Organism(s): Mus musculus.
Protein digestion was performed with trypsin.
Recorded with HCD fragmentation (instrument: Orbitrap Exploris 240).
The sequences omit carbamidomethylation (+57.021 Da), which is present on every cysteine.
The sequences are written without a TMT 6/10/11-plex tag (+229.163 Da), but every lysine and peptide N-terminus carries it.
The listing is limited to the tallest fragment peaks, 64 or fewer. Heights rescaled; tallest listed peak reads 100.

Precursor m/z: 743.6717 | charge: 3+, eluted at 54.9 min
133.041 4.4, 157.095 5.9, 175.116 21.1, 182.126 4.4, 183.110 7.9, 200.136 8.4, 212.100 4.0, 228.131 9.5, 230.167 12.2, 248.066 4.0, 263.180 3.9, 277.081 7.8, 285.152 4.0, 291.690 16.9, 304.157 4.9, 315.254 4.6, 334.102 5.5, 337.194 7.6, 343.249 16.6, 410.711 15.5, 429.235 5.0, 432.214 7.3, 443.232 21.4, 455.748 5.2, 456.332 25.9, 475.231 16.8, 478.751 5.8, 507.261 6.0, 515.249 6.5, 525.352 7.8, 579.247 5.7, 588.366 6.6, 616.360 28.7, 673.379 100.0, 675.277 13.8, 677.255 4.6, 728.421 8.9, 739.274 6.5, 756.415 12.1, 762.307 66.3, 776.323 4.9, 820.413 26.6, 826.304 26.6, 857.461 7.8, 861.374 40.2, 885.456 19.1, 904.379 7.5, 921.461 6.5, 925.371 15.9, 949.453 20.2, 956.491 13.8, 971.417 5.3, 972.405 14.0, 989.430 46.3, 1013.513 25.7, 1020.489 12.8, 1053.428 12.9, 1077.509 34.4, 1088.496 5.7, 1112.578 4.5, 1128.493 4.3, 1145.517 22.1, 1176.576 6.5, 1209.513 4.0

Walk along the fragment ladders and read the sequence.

A neutral mass of 2227.993 Da follows from the precursor at m/z 743.6717 with charge 3+.

y ions read from the C-terminal end; the starting point is water plus a proton (19.018):
y1 175.116: +156.098 = R
y2 304.157: +129.041 = E
y3 432.214: +128.057 = Q
y4 579.247: +147.033 = M(+15.99)
y5 739.274: +160.027 = C(+57.02)
y6 826.304: +87.030 = S
y7 925.371: +99.067 = V
y8 1053.428: +128.057 = Q
y? 1209.513: +156.085 = possibly R, or G + V
Going from the last y ion to the whole peptide (MH+): 1019.49 = an open gap

In the b series, reading runs from the N-terminus and begins at a proton (1.007):
b1 343.249: +342.242 = L/I with the terminal +229.16
b2 456.332: +113.083 = L/I
b3 616.360: +160.028 = C(+57.02)
b4 673.379: +57.019 = G
b5 820.413: +147.034 = M(+15.99)
b6 949.453: +129.040 = E
b7 1020.489: +71.036 = A
b8 1077.509: +57.020 = G
b9 1176.576: +99.067 = V

The peptide matched here is LLCGM[Oxidation]EAGVQVSCM[Oxidation]QER; its mass is calculated as 2228.026 Da. The ladders do not distinguish L from I.

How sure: 0.99
Identified fragments:
673.379: b4
762.307: y6-CH4SO
989.430: y8-CH4SO
861.374: y7-CH4SO
1077.509: b8
616.360: b3
826.304: y6
820.413: b5
456.332: b2
1013.513: b8-CH4SO
1145.517: y10-CH4SO
175.116: y1
949.453: b6
885.456: b6-CH4SO
343.249: b1
925.371: y7
956.491: b7-CH4SO
675.277: y5-CH4SO
1053.428: y8
1020.489: b7
230.167: intact tag
756.415: b5-CH4SO
228.131: int(VQ)
200.136: int(VQ-CO)
277.081: int(M[Oxidation]E)
432.214: y3
588.366: a3
739.274: y5
1176.576: b9
921.461: a6
515.249: y4-CH4SO
157.095: int(GV)
1088.496: y9-CH4SO
579.247: y4
334.102: int(GM[Oxidation]E)
304.157: y2
315.254: a1
1112.578: b9-CH4SO
133.041: imm. C(cam)
285.152: int(GVQ)
1209.513: y10
248.066: int(SC)